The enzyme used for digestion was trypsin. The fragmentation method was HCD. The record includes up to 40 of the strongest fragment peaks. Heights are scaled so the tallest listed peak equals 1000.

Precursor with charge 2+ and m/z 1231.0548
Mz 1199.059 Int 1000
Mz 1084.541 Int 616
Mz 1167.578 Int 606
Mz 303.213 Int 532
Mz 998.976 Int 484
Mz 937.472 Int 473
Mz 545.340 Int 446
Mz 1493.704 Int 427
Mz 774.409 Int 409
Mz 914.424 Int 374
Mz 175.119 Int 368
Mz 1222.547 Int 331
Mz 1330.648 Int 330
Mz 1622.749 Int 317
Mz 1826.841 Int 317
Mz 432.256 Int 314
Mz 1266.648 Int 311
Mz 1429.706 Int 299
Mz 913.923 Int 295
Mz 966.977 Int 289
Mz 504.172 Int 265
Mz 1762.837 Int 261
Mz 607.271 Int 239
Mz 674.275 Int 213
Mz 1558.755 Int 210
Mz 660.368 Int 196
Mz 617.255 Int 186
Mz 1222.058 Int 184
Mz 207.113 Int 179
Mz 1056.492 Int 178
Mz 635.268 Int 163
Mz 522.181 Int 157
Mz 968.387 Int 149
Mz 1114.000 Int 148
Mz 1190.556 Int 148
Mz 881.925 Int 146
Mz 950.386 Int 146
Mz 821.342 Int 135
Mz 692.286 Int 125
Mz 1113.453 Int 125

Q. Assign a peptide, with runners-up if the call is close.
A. SFDDGLGFEYVM[Oxidation]FYNDIEKR
Estimated confidence: 99%

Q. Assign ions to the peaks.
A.
- 175.119: y1+
- 207.113: a2+
- 303.213: y2+
- 432.256: y3+
- 504.172: b5-H2O+
- 522.181: b5+
- 545.340: y4+
- 607.271: a6+
- 617.255: b6-H2O+
- 635.268: b6+
- 660.368: y5+
- 674.275: b7-H2O+
- 692.286: b7+
- 774.409: y6+
- 821.342: b8-H2O+
- 881.925: y14-CH4SO++
- 913.923: y14++
- 914.424: y14++ isotope
- 937.472: y7+
- 950.386: b9-H2O+
- 966.977: y16-CH4SO++
- 998.976: y16++
- 1056.492: y17++
- 1084.541: y8+
- 1113.453: b10-H2O+
- 1114.000: y18++
- 1167.578: y9-CH4SO+
- 1199.059: precursor-CH4SO++
- 1222.058: precursor-H2O++
- 1222.547: precursor-NH3++
- 1266.648: y10-CH4SO+
- 1330.648: y10+
- 1429.706: y11-CH4SO+
- 1493.704: y11+
- 1558.755: y12-CH4SO+
- 1622.749: y12+
- 1762.837: y14-CH4SO+
- 1826.841: y14+

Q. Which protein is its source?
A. Acyl-coenzyme A thioesterase THEM4 (THEM4, Q5T1C6), residues 114 to 133.

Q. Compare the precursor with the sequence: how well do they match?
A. Expected m/z 1231.0545; deviation +0.3 ppm.

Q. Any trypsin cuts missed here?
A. 1 missed: after K19.